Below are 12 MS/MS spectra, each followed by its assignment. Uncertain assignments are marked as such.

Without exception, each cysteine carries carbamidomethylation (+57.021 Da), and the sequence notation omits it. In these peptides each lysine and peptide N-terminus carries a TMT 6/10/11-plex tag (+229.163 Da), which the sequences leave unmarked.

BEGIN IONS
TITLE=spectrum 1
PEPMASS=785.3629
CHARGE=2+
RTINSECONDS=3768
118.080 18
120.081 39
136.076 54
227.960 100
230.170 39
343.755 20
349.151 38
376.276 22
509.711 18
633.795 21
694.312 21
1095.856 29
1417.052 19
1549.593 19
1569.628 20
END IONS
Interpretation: unknown

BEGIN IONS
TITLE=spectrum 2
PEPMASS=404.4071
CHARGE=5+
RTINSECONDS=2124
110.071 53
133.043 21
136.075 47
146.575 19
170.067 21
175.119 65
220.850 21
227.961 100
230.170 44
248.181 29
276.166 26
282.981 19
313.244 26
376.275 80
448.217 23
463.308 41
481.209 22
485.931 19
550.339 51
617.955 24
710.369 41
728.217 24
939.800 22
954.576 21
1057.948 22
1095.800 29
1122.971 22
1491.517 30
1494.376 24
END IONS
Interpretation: unknown

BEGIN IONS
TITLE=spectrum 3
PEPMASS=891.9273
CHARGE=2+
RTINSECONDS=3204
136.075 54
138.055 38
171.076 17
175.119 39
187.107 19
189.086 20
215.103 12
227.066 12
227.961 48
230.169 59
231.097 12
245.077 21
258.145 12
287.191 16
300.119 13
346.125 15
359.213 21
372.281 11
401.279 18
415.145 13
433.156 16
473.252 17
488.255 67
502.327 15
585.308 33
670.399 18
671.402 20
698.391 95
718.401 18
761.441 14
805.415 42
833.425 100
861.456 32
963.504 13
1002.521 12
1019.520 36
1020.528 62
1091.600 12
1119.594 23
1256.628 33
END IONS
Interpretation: EEPIYTGVSTEDVD
Conf.: leaning
Annotated peaks: 698.39 [b4]; 488.26 [b2]; 230.17 [cleaved tag]; 136.08 [immonium Y]; 1019.52 [b7]; 585.31 [b3]; 861.46 [b5]; 359.21 [b1]; 670.40 [a4]; 433.16 [internal STED]; 346.13 [internal TED]; 215.10 [y2-H2O]; 258.15 [internal TGV]

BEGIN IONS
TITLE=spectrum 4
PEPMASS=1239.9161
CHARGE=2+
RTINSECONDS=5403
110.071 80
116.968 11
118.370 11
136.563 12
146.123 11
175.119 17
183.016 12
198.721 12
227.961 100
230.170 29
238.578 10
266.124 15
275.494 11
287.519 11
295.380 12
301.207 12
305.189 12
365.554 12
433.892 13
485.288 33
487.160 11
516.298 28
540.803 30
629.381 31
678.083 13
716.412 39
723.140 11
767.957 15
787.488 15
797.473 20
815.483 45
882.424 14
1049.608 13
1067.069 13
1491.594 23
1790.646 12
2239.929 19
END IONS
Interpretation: none found

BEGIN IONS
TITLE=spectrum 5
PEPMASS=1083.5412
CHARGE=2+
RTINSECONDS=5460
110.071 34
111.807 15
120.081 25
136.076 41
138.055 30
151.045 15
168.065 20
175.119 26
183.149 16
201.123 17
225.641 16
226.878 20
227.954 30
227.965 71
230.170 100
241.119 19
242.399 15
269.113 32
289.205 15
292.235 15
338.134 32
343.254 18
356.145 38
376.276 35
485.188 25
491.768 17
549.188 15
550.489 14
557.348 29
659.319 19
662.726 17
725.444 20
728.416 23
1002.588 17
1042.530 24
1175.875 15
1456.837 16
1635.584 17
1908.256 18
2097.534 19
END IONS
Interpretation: unknown

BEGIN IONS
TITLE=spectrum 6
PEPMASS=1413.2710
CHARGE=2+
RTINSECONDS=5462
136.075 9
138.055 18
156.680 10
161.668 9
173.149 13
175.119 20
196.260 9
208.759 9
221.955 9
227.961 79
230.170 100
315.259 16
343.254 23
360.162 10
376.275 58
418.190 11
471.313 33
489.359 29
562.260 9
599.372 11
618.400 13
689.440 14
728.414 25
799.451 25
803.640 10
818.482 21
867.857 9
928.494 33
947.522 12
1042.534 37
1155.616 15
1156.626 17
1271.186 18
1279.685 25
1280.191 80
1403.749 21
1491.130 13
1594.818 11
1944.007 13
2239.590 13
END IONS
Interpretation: no peptide assigned

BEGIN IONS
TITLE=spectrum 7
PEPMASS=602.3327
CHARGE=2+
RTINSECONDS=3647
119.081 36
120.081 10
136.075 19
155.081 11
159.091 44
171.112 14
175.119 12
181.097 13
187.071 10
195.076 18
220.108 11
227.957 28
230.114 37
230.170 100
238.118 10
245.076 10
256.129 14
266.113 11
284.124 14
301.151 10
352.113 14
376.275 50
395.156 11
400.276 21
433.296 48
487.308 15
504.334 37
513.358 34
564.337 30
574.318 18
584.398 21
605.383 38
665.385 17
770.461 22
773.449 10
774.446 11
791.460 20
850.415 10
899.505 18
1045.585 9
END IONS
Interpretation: no confident match

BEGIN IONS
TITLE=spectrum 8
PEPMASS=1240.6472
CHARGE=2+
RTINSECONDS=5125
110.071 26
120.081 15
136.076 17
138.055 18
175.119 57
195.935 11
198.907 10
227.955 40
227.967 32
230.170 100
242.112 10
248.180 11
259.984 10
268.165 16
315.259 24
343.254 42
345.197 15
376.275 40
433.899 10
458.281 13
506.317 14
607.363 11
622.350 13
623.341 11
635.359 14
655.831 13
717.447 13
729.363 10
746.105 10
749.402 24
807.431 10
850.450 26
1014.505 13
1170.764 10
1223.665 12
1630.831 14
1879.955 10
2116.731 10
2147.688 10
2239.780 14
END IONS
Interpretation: LYENTPASTLFYVECSK
Conf.: fairly confident
Chemical formula: C107[13C]8H176N22[15N]2O34S | Matched intensity: 47% | Order not shown by the fragments: P6-F11, Y12-E14, C15-S16
Annotated peaks: 230.17 [cleaved tag]; 343.25 [b1]; 376.28 [y1]; 850.45 [b5]; 315.26 [a1]; 749.40 [b4]; 136.08 [immonium Y]; 120.08 [immonium F]; 635.36 [b3]; 1630.83 [y12]; 506.32 [b2]; 1014.51 [y6]; 623.34 [y3]; 607.36 [a3]

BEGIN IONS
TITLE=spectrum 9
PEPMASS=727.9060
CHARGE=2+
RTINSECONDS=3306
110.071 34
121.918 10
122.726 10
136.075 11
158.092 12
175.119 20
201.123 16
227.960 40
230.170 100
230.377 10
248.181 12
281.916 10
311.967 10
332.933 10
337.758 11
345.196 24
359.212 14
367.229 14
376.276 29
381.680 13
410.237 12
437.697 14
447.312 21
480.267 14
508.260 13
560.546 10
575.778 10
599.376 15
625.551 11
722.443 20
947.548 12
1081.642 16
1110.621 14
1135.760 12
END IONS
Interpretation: DYPQFQAK
Conf.: leaning
Annotated peaks: 230.17 [cleaved tag]; 376.28 [y1]; 345.20 [b1]; 447.31 [y2]; 722.44 [y4]; 1110.62 [y7]; 480.27 [a2]; 508.26 [b2]; 947.55 [y6]; 136.08 [immonium Y]

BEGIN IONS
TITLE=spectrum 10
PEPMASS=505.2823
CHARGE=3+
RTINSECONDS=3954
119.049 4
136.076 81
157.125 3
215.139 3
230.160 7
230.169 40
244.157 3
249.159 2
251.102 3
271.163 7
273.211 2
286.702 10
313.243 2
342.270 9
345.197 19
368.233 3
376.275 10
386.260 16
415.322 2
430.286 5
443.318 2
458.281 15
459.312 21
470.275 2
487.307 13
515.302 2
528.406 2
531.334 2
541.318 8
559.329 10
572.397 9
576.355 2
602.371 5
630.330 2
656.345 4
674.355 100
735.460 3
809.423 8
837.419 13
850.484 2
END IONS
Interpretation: unknown

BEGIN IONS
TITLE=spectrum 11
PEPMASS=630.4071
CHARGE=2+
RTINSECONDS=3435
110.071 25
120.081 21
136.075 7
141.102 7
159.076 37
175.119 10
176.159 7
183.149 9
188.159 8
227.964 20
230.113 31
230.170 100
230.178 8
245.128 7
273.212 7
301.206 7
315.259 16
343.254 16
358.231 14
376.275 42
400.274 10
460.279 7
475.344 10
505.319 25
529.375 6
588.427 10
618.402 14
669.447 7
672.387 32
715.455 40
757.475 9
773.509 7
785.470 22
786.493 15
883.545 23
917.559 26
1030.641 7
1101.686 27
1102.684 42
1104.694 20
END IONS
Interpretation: LGSGQLVK
Conf.: fairly confident
Chemical formula: C51[13C]8H104N12[15N]2O15 | Matched intensity: 40% | Order not shown by the fragments: G4-Q5
Annotated peaks: 230.17 [cleaved tag]; 376.28 [y1]; 672.39 [b5]; 917.56 [y7]; 785.47 [b6]; 315.26 [a1]; 343.25 [b1]; 400.27 [b2]; 588.43 [y3]; 475.34 [y2]; 757.48 [a6]; 773.51 [y5]

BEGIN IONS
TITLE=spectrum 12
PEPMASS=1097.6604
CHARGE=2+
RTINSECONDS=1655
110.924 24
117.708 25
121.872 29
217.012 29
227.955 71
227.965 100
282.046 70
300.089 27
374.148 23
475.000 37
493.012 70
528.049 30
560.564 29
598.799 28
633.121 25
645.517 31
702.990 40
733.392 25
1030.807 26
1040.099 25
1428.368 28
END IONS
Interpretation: unassigned

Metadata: The material is from Drosophila melanogaster. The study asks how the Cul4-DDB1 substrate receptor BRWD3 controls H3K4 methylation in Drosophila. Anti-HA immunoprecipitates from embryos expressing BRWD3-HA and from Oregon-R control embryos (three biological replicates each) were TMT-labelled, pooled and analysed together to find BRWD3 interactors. Sample conditions: material: embryos; time: 18-24 h after egg laying; extract: anti-HA immunoprecipitation; mixed conditions: BRWD3-HA IP and Oregon-R control IP, 3 replicates each. The digesting enzyme was trypsin. The measurements used Orbitrap Fusion as the mass spectrometer and HCD for fragmentation.